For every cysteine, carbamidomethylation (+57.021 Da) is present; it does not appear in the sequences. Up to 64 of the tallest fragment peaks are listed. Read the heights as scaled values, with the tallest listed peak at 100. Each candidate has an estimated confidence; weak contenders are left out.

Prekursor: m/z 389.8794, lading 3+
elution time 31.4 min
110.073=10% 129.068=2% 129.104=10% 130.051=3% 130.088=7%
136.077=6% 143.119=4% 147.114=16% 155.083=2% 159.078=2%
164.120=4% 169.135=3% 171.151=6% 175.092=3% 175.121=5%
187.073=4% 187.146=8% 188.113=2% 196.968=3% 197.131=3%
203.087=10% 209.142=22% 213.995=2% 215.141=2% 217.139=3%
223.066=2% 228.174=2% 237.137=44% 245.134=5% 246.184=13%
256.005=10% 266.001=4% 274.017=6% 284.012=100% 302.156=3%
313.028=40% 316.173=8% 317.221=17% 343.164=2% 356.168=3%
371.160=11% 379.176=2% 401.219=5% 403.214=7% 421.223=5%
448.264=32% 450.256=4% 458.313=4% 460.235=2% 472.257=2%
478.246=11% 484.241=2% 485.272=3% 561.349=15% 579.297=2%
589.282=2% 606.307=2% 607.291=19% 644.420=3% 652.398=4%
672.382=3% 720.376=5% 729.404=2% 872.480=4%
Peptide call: HVPSGQ(+0.98)IMAVK (99%)
Modified residues: deamidation on Q6; Chemical formula: C51H86N14O15S; Calculated monoisotopic mass: 1166.6118 Da; Error: +3.9 ppm; Explained intensity: 54%; Cleavages seen: 8 of 10; Neutral mass: 1166.616 Da; Order not shown by the fragments: H1-V2, P3-S4
Explained peaks: Imm-H at 110.073, y1-H2O at 129.104, y1-NH3 at 130.088, y1 at 147.114, internal-GQ(+0.98)-CO at 159.078, internal-VP-CO at 169.135, internal-MA-CO at 175.092, internal-GQ(+0.98) at 187.073, internal-VP at 197.131, internal-MA at 203.087, a2 at 209.142, internal-IM-CO at 217.139, y2-H2O at 228.174, b2 at 237.137, internal-IM at 245.134, y2 at 246.184, internal-MAV at 302.156, internal-IMA at 316.173, y3 at 317.221, internal-PSGQ(+0.98) at 371.160, b4-H2O at 403.214, b4 at 421.223, y4 at 448.264, b5-H2O at 460.235, b5 at 478.246, y5 at 561.349, a6 at 579.297, b6-H2O at 589.282, b6 at 607.291, b7 at 720.376

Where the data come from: The sample derives from Homo sapiens. Enzyme: trypsin. The data were collected using HCD fragmentation.